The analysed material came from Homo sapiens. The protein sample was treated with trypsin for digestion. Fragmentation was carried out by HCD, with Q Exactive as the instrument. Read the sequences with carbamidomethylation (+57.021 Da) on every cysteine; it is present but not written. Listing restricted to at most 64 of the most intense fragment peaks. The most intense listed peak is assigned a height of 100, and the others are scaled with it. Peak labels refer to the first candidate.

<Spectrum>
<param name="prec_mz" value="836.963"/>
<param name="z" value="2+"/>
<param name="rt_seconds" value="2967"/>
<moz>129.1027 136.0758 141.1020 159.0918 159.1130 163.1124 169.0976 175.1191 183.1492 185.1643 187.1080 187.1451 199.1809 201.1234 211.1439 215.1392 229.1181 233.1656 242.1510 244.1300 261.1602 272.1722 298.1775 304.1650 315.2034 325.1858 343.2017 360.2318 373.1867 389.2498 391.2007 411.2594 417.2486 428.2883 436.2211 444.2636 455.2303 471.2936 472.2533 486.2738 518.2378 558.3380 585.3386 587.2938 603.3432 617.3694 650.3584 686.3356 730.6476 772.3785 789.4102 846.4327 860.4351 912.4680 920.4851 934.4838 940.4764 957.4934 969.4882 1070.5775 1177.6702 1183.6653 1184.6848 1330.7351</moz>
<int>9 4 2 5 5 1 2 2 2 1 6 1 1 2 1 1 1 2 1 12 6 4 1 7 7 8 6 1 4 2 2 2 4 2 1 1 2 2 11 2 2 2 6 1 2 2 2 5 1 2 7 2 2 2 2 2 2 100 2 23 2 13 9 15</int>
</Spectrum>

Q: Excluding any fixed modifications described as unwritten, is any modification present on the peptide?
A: No, there is none to report.

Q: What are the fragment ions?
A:
y1: 175.1191
y2: 272.1722
y6: 789.4102
y7: 860.4351
y8: 957.4934
y9: 1070.5775
y10: 1183.6653
b2: 187.1080
b3: 244.1300
b4: 343.2017
b6: 603.3432
b12: 1330.7351
y6-NH3: 772.3785
y8-NH3: 940.4764
b2-H2O: 169.0976
b4-H2O: 325.1858
b5-H2O: 472.2533
b6-H2O: 585.3386
a2: 159.1130
a4: 315.2034
internal LP-CO: 183.1492
internal LP: 211.1439
internal FL-CO: 233.1656
internal FL: 261.1602
internal GVF: 304.1650
internal VFL: 360.2318
internal GVFL: 417.2486
internal FLLP: 471.2936
internal APYW: 518.2378
internal PAPYWA: 686.3356
immonium Y: 136.0758
immonium W: 159.0918

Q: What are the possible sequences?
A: SVGVFLLPAPYWAPR
Confidence: 0.99

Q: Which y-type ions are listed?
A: y1, y2, y6, y7, y8, y9 and y10.

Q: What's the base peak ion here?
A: You are looking at y8 at m/z 957.4934, which corresponds to the last 8 residues (PAPYWAPR), charge 1+.